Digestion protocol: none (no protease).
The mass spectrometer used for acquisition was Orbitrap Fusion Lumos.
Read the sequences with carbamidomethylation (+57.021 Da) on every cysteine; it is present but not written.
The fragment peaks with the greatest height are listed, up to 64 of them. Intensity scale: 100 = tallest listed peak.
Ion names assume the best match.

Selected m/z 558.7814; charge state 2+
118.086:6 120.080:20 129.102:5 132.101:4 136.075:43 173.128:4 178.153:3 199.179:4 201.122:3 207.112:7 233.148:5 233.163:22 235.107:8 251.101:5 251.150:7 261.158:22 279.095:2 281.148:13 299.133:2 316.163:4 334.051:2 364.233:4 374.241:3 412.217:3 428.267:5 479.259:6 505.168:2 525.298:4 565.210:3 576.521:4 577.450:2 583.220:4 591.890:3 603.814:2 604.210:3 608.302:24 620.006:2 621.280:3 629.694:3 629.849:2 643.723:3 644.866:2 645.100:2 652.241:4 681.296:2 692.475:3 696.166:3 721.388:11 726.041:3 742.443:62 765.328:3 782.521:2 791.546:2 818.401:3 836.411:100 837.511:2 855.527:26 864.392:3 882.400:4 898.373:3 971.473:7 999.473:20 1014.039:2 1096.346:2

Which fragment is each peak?
118.086 is y1 +V, 281.148 is y2 +Y, 251.150 is b2 +HL, 364.233 is b3 +I, 479.259 is b4 +D, 608.302 is b5 +E, 721.388 is b6 +L, 836.411 is b7 +D, 999.473 is b8 +Y, 818.401 is b7-H2O, 251.101 is internal-DY-CO, 279.095 is internal-DY, 136.075 is Y immonium

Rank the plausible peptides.
HLIDELDYV [99%]

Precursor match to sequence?
Against the calculated m/z of 558.7822, the error is -1.5 ppm.

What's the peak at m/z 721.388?
The peak at m/z 721.388 is assigned to b6, which represents the first 6 residues (HLIDEL), charge 1+.